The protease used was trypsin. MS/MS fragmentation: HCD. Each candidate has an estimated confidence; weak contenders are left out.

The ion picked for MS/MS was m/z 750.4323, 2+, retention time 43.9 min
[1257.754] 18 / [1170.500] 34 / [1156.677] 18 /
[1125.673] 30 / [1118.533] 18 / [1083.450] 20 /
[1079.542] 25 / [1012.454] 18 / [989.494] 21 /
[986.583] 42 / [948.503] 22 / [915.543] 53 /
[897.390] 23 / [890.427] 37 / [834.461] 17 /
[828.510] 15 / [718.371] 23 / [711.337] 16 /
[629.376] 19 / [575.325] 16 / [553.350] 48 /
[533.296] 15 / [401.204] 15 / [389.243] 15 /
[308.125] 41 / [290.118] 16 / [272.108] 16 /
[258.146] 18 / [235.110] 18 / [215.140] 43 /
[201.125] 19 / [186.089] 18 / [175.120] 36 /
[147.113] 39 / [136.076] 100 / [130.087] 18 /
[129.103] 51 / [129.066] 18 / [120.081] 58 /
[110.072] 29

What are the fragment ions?
120.081 imm. F; 175.120 y1; 215.140 a2; 401.204 b4; 553.350 y5; 629.376 y12++; 828.510 y7; 915.543 y8; 986.583 y9; 1156.677 y11; 1257.754 y12

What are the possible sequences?
EITGLASFKPAPLR [0.99]
Apparently also in the isolation window: SGYIMNTSISGLEK, charge 2, m/z 750.37; its peaks: 147.113 y1; 308.125 b3; 389.243 y3; 533.296 y5; 834.461 y8; 948.503 y9; 1079.542 y10